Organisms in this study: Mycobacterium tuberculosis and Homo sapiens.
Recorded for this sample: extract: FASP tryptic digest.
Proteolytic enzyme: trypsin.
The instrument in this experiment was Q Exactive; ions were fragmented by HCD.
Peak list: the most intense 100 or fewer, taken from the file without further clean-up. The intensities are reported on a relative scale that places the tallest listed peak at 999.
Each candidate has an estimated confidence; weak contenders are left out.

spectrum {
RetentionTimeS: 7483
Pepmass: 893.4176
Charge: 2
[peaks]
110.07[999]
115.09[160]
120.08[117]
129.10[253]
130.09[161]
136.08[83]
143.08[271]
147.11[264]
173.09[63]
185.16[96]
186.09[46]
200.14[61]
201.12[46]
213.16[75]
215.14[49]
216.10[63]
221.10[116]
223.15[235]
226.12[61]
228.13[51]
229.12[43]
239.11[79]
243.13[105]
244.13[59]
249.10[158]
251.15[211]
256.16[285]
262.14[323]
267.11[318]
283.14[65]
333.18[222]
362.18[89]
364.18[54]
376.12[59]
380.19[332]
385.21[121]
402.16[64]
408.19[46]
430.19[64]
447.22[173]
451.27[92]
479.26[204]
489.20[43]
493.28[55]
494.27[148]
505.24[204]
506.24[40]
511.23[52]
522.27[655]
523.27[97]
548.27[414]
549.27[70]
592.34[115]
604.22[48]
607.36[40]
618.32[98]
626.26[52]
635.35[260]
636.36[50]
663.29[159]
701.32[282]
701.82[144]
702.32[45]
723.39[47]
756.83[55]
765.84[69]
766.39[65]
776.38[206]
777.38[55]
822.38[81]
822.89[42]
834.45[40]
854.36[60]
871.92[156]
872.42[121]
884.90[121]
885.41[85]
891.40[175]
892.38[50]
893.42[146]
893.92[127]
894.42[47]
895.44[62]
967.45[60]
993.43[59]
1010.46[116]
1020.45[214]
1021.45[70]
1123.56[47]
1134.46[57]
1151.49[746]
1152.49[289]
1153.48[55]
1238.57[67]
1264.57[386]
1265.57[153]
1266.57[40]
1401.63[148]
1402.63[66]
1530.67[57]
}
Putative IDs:
#1 (carb)-VIEHIMEDLDTNADK (prob. 90%)
Mods: carbamylation on the N-terminus | Elemental formula: C74H120N20O29S | Monoisotopic mass: 1784.8251 Da | Precursor mass error: -2.5 ppm | Backbone bonds with an ion: 14 of 14 | Observed mass: 1784.821 Da
Assignments: 110.07: imm(H), 115.09: a1, 129.10: y1-H2O, 130.09: y1-NH3, 143.08: b1, 147.11: y1, 186.09: int(NA), 201.12: int(DL-CO), 215.14: int(IE-CO), 216.10: int(TN), 223.15: int(HI-CO), 229.12: int(DL), 239.11: int(EH-CO), 243.13: int(IE), 244.13: y2-H2O, 249.10: int(EH-H2O), 251.15: int(HI), 256.16: b2, 262.14: y2, 267.11: int(EH), 333.18: y3, 362.18: int(IEH-H2O), 376.12: int(MED), 380.19: int(IEH), 385.21: b3, 402.16: int(DTNA), 430.19: y4-NH3, 447.22: y4, 489.20: int(IMED), 493.28: int(IEHI), 494.27: a4, 511.23: int(EHIM), 522.27: b4, 523.27: b4+i, 548.27: y5, 549.27: y5+i, 607.36: a5, 635.35: b5, 636.36: b5+i, 663.29: y6, 701.32: y12(2+), 701.82: y12(2+)+i, 702.32: y12(2+)+2i, 756.83: y13-H2O(2+), 765.84: y13(2+), 766.39: b6, 776.38: y7, 777.38: y7+i, 822.38: y14(2+), 822.89: y14(2+)+i, 884.90: precursor-NH3(2+), 885.41: precursor-NH3(2+)+i, 891.40: y8, 893.42: precursor(2+), 893.92: precursor(2+)+i, 894.42: precursor(2+)+2i, 895.44: b7, 1010.46: b8, 1020.45: y9, 1021.45: y9+i, 1134.46: y10-NH3, 1151.49: y10, 1152.49: y10+i, 1153.48: y10+2i, 1238.57: b10, 1264.57: y11, 1265.57: y11+i, 1266.57: y11+2i, 1401.63: y12, 1402.63: y12+i, 1530.67: y13